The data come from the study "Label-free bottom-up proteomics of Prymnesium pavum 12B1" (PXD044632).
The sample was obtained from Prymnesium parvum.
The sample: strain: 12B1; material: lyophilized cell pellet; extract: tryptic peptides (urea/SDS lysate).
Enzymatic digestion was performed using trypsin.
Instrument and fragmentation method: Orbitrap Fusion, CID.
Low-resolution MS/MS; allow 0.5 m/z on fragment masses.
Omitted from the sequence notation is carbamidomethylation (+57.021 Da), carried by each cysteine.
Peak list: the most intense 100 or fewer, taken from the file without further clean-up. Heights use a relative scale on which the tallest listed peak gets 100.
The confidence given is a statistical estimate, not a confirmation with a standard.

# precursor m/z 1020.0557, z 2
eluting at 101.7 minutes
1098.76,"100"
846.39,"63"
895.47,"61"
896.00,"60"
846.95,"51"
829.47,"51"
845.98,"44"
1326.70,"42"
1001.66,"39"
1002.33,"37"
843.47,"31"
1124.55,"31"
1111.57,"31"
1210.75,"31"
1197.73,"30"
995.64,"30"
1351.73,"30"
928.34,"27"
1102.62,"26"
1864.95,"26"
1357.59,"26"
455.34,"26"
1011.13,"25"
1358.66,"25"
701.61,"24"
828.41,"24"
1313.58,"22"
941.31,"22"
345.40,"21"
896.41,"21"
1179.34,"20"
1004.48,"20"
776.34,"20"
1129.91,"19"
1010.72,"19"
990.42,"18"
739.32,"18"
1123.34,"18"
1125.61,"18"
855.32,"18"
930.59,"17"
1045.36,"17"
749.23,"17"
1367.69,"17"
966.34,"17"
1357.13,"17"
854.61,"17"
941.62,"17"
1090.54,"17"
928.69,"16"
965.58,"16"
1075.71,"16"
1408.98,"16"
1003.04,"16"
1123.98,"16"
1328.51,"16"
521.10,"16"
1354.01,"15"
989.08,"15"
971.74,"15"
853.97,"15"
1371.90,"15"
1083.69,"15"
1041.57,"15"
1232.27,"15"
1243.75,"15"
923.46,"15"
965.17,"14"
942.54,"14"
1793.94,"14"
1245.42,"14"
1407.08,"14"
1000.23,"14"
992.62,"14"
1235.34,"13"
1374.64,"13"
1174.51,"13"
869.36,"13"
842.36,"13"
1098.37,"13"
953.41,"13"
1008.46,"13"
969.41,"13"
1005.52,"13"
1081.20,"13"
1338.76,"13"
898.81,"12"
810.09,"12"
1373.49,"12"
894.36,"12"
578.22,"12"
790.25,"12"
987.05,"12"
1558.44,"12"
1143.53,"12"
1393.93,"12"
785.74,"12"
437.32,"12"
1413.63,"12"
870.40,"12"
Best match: IAGGATLEEVGLVQENIVAR
ID confidence: almost certain
Next best: -
Modifications: none | Monoisotopic mass: 2038.1059 Da | Mass error: -4.4 ppm | Cleavages seen: 10 of 19 | Taxon: Prymnesium parvum | Precursor neutral mass: 2038.097 Da | Stretches of unproven order: I1-E8, E15-I17
Peaks accounted for: y10 = 1098.76, y7 = 829.47, y12 = 1326.70, b12 = 1111.57, b13 = 1210.75, y11 = 1197.73, b19 = 1864.95, p-H2O++ = 1011.13, y6 = 701.61, y3 = 345.40, b10 = 941.62, y8 = 928.69, y9 = 1041.57, b10-H2O = 923.46, b18 = 1793.94, b9 = 842.36, b14 = 1338.76